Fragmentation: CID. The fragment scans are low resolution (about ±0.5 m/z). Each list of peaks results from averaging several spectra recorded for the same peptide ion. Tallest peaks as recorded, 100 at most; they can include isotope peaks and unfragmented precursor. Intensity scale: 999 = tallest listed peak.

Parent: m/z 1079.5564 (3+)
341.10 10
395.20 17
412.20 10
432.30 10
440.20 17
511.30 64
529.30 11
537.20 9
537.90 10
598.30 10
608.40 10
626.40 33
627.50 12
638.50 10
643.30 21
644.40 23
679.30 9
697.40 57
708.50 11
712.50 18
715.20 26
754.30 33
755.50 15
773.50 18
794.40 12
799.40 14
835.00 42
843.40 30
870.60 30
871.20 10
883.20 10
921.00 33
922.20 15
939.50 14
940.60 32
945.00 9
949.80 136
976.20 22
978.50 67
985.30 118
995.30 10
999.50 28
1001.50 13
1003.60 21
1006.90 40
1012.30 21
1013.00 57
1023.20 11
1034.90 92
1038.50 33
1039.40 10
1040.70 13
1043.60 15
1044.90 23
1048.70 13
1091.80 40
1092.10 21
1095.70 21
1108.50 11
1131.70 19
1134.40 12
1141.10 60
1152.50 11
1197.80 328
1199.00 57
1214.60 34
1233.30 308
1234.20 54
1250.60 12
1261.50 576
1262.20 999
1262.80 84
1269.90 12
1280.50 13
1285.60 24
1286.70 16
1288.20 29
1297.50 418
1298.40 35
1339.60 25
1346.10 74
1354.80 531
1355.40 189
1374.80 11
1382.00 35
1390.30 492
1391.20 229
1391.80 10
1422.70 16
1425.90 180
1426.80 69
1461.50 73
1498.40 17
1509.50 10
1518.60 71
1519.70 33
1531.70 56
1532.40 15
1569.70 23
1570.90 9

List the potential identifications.
TVDAAADAGANVIVAGTAVFHAQSPEEVISGLR, probability 99%

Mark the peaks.
mz,ion
999.50,y9
1214.60,y11
1285.60,y12
643.30,y12^2+
1569.70,y14
870.60,y16^2+
921.00,y17^2+
949.80,y18^2+
985.30,y19^2+
1034.90,y20^2+
1197.80,y23^2+
1233.30,y24^2+
1261.50,y25^2+
1354.80,y27^2+
1390.30,y28^2+
1425.90,y29^2+
1461.50,y30^2+
715.20,b8
843.40,b10
1339.60,b15
1012.30,b22^2+
1531.70,b32^2+
511.30,b6-18
697.40,b8-18
754.30,b9-18
1038.50,b12-18
1297.50,y26^2+ or b27^2+
1039.40,b12-18 13C
1286.70,y12 13C

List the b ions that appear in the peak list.
b8, b10, b15, b22 and b32.

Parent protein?
Ribulose-phosphate 3-epimerase (SPAC31G5.05c, O14105), residues 182 to 214.